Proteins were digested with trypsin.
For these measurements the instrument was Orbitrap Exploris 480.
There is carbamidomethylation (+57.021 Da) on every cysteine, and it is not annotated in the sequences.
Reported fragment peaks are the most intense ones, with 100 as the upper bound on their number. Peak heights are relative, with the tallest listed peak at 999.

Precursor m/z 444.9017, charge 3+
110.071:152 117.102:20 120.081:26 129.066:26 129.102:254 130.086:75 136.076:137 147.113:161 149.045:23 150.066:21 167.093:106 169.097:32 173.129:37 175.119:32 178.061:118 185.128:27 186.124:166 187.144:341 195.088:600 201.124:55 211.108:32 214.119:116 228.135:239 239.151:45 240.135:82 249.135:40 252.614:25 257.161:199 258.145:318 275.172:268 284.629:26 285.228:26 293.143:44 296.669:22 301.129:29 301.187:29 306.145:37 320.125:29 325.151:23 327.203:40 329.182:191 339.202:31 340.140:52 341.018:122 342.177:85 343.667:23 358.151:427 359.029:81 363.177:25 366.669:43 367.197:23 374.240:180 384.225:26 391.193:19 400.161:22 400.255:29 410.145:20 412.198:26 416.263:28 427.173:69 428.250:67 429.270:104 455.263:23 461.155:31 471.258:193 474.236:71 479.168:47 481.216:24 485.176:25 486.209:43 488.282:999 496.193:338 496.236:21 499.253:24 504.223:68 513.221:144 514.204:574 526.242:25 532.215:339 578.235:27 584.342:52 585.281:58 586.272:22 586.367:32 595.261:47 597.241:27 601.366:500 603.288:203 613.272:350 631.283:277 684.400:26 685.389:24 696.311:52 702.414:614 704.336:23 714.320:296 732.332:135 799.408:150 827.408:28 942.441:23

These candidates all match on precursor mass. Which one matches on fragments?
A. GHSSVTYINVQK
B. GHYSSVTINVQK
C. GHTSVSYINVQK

Option: B; peptide: GHYSSVTINVQK. Matched b and y ions stand at 9 for A, 13 for B and 9 for C.

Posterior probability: 99%
Fragment annotation:
* 488.282 = y4
* 702.414 = y6
* 195.088 = b2
* 514.204 = b5-H2O
* 601.366 = y5
* 358.151 = b3
* 613.272 = b6-H2O
* 532.215 = b5
* 258.145 = y2-NH3
* 714.320 = b7-H2O
* 631.283 = b6
* 275.172 = y2
* 129.102 = y1-H2O
* 228.135 = int(IN)
* 603.288 = a6
* 257.161 = y2-H2O
* 471.258 = y4-NH3
* 329.182 = int(TIN)
* 374.240 = y3
* 186.124 = int(NV-CO)
* 147.113 = y1
* 110.071 = immonium H
* 136.076 = immonium Y
* 732.332 = b7
* 214.119 = int(NV)
* 167.093 = a2
* 342.177 = int(NVQ)
* 130.086 = y1-NH3
* 427.173 = b4-H2O
* 504.223 = a5
* 428.250 = int(VTIN)
* 585.281 = b11-NH3^2+
* 201.124 = int(VT)
* 340.140 = b3-H2O
* 584.342 = y5-NH3
* 366.669 = b7^2+
* 327.203 = int(INV)
* 173.129 = int(VT-CO)
* 301.129 = int(HY)
* 301.187 = y5^2+
* 827.408 = b8-H2O
* 684.400 = y6-H2O
* 685.389 = y6-NH3
* 455.263 = int(INVQ)
* 704.336 = a7